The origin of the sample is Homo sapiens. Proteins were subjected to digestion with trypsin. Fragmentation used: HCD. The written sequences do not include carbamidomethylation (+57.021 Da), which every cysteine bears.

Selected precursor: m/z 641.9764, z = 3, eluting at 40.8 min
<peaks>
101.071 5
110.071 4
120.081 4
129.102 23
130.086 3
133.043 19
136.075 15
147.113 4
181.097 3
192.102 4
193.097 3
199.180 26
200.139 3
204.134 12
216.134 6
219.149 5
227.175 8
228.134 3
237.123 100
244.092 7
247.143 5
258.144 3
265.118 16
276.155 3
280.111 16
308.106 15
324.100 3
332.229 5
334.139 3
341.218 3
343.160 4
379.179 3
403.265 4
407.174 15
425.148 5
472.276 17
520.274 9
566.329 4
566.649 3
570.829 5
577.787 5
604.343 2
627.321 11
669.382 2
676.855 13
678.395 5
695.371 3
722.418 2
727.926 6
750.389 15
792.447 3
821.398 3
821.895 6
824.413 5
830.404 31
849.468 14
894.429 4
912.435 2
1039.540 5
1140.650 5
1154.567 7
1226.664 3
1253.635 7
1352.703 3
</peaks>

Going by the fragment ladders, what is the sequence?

Neutral precursor mass: 1922.907 Da, from m/z 641.9764 at charge 3+.

y ions read from the C-terminal end; the starting point is water plus a proton (19.018):
y1 147.113: +128.095 = K
y2 204.134: +57.021 = G
y3 332.229: +128.095 = K
y4 403.265: +71.036 = A
y5 566.329: +163.064 = Y
y6 695.371: +129.042 = E
y7 824.413: +129.042 = E
y9 1039.540: +215.127 = a gap, perhaps K + S
y10 1154.567: +115.027 = D
y11 1253.635: +99.068 = V
y12 1352.703: +99.068 = V
Step from the last y ion to MH+: 571.21 = residues not identified by this step

b ladder as read from the N-terminus, with a proton (1.007) as the base:
b2 265.118: +264.111 = a gap, perhaps T + Y
b3 425.148: +160.030 = C(+57.02)

From b 425.148, y 1352.703 and the neutral mass: 147.07 = F

These steps get as far as [264.111 Da]CFVVD[215.127 Da]EEYAKGK, leaving the gaps open.

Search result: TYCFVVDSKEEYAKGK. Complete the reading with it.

264.111 = TY (calculated 264.111)
215.127 = SK (calculated 215.127)
The whole peptide comes to 1922.908 Da, against 1922.907 measured.

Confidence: almost certain, 99%
Ions assigned: y1 (147.113) | y2 (204.134) | y3 (332.229) | y4 (403.265) | y5 (566.329) | y6 (695.371) | y7 (824.413) | y9 (1039.540) | y9 2+ (520.274) | y10 (1154.567) | y10 2+ (577.787) | y11 (1253.635) | y11 2+ (627.321) | y12 (1352.703) | y12 2+ (676.855) | y13 2+ (750.389) | y14 2+ (830.404) | b2 (265.118) | b3 (425.148) | y1-H2O (129.102) | y1-NH3 (130.086) | y14-H2O 2+ (821.398) | y14-NH3 2+ (821.895) | a2 (237.123) | int AK (200.139) | int SK (216.134) | int FV-CO (219.149) | int FV (247.143) | int KE (258.144) | int CF-CO (280.111) | int CF (308.106) | int YC (324.100) | int CFV (407.174) | immonium F (120.081) | immonium C(cam) (133.043) | immonium Y (136.075)